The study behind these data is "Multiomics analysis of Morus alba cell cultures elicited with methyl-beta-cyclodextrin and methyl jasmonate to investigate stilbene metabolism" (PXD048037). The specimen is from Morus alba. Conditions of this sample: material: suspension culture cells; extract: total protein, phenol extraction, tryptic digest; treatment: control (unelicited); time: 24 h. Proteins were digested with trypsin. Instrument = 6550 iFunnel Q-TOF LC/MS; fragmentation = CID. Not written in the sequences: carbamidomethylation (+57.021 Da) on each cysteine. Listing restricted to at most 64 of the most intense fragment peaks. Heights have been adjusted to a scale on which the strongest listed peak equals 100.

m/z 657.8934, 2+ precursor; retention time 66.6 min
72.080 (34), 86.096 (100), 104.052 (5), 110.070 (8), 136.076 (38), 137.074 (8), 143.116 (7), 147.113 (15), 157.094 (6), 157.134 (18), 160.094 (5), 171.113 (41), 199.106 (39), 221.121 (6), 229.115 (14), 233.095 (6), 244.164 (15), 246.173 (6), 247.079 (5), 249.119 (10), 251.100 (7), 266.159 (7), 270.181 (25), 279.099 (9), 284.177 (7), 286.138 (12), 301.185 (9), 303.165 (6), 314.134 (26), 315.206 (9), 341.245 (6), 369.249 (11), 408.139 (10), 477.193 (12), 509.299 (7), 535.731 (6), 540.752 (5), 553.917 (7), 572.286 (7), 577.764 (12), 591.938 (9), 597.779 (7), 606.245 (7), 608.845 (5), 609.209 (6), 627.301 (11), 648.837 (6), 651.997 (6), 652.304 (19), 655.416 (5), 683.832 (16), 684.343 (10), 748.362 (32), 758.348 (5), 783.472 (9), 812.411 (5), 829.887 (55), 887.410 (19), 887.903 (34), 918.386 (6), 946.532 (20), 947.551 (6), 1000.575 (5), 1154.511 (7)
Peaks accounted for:
y(1) +K 147.11
y(2) +P 244.16
y(3) +A 315.21
y(6) +INI 655.42
y(7) +Q 783.47
y(8) +Y 946.53
b(2) +VG 157.09
b(3) +L 270.18
b(4) +V 369.25
b(9) 1000.58
immonium V 72.08
immonium L/I 86.10
immonium Y 136.08
Interpretation: VGLVYQINIAPK
Assignment confidence: near certain
Precursor error: +1.2 ppm
Share of listed intensity explained: 33%
Cleavages seen: 8 of 11
Protein match: Peroxisomal multifunctional enzyme A (L484_006342, W9S007)
Order taken from the database: V1-G2, I7-I9